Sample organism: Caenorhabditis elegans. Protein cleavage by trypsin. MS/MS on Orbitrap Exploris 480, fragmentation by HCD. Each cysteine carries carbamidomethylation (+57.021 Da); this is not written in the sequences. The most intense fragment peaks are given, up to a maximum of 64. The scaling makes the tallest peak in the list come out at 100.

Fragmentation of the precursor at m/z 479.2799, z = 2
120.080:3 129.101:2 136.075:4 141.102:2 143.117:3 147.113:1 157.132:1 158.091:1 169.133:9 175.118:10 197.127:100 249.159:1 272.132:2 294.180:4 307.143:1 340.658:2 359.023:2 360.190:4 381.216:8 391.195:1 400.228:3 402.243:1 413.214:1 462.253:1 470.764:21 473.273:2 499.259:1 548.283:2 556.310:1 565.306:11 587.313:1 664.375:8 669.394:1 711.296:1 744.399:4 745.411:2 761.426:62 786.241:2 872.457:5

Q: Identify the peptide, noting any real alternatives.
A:
  PVPVRDFK (0.95)

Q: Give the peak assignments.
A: 197.127: b2; 761.426: y6; 470.764: prec-NH3 2+; 565.306: y4; 169.133: a2; 664.375: b6; 381.216: y6 2+; 744.399: y6-NH3; 294.180: b3; 120.080: immonium F; 272.132: internal RD; 129.101: y1-H2O; 548.283: y4-NH3; 147.113: y1; 391.195: y3-H2O

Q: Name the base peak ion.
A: The signal at m/z 197.127 is annotated b2: the first 2 residues (PV), charge 1+.

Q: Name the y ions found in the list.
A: y1, y4 and y6.

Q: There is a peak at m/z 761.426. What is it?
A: The signal at m/z 761.426 is annotated y6: the last 6 residues (PVRDFK), charge 1+.